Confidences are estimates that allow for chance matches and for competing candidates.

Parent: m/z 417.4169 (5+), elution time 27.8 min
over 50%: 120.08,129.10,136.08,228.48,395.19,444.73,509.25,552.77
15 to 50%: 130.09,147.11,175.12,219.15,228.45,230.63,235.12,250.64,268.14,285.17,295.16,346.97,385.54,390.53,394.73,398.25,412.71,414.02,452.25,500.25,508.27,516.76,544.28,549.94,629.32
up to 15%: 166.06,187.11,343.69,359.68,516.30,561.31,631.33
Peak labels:
ion	m/z
y1 +R	175.12
y6(2+)	394.73
y7(2+) +D	452.25
y8(2+) +E	516.76
y9(3+) +H	390.53
b4(2+)	250.64
Match: HKPHDVISHEDGTLWRR
Reliability: 90%
Theoretical neutral mass: 2082.0508 Da
Error: -1.3 ppm
Neutral mass: 2082.048 Da
Order not fixed by the main ion series: H1-H4, D5-S8, G12-R16

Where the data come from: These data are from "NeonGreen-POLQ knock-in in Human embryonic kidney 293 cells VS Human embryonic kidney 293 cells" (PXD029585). The origin of the sample is Homo sapiens. Recorded for this sample: strain: HEK-293T; material: nuclear extract; extract: mNeonGreen-Trap immunoprecipitation. Digested with trypsin. MS2 spectra: HCD, acquired on Orbitrap Exploris 480.